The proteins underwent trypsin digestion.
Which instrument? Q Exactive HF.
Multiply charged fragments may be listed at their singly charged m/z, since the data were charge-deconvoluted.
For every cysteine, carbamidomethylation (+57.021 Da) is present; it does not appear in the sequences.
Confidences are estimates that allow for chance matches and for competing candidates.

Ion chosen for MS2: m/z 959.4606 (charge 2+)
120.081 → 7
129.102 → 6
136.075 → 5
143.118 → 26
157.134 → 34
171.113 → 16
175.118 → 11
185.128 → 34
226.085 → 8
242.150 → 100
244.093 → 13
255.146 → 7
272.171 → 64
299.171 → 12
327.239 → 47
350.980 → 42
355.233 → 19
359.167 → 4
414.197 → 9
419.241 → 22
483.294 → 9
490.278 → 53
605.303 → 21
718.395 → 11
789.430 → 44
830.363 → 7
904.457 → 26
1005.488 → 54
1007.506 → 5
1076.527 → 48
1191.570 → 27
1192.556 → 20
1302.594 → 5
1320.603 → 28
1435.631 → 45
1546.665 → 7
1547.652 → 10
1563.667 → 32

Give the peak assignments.
120.08 (immonium F), 143.12 (internal-LG-CO), 157.13 (a2), 171.11 (internal-LG), 175.12 (y1), 185.13 (b2), 242.15 (b3), 244.09 (internal-QD), 255.15 (y2-NH3), 272.17 (y2), 299.17 (internal-GLQ), 327.24 (a4), 355.23 (b4), 414.20 (internal-GLQD), 419.24 (y3), 483.29 (b5), 490.28 (y4), 605.30 (y5), 718.40 (y6), 789.43 (y7), 830.36 (y15-NH3++), 904.46 (y8), 1005.49 (y9), 1076.53 (y10), 1191.57 (y11), 1302.59 (y12-H2O), 1320.60 (y12), 1435.63 (y13), 1546.67 (y14-NH3), 1563.67 (y14)

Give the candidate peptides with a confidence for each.
1. ALGLQDEDATDALDAFPR (secure)